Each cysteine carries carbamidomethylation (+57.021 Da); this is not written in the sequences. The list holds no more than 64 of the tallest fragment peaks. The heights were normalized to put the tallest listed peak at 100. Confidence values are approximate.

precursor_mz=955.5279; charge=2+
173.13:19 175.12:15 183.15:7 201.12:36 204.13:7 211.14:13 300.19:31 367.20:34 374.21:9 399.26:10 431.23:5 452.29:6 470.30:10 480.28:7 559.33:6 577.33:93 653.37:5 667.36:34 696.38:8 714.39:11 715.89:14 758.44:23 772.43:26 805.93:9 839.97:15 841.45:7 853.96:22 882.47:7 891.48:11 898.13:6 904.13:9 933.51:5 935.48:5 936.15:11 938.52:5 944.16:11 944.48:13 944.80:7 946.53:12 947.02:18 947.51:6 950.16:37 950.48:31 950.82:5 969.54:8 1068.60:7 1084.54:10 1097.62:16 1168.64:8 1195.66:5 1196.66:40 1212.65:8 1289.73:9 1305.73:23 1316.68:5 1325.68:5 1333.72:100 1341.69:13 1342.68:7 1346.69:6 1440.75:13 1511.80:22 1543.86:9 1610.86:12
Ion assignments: y2 = 204.13 | y3 = 367.20 | y4 = 480.28 | y5 = 577.33 | y6 = 714.39 | y9 = 1097.62 | y10 = 1212.65 | y11 = 1341.69 | y12 = 1440.75 | y13 = 1511.80 | y14 = 1610.86 | y14(2+) = 805.93 | b2 = 201.12 | b3 = 300.19 | b4 = 399.26 | b5 = 470.30 | b9 = 969.54 | b10 = 1068.60 | b11 = 1196.66 | b12 = 1333.72 | b12(2+) = 667.36 | b13(2+) = 715.89 | b14 = 1543.86 | b14(2+) = 772.43 | b15(2+) = 853.96 | b16(2+) = 882.47 | b5-H2O = 452.29 | a2 = 173.13 | a12 = 1305.73 | parent-H2O(2+) = 946.53 | parent-NH3(2+) = 947.02 | int. PL-CO = 183.15 | int. PL = 211.14 | int. PLY = 374.21 | int. PLYG = 431.23
Putative peptide: TVVVAVEDRVQHPLYGK 99%
Mass error: -0.5 ppm
Matched intensity: 71%
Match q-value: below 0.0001
Precursor neutral mass: 1909.041 Da
Order not fixed by the main ion series: T1-V2

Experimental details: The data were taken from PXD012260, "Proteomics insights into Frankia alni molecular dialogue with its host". The sample under study is from Frankia alni ACN14a. The sample: strain: ACN14a. Proteins were subjected to digestion with trypsin. Acquired on Q Exactive.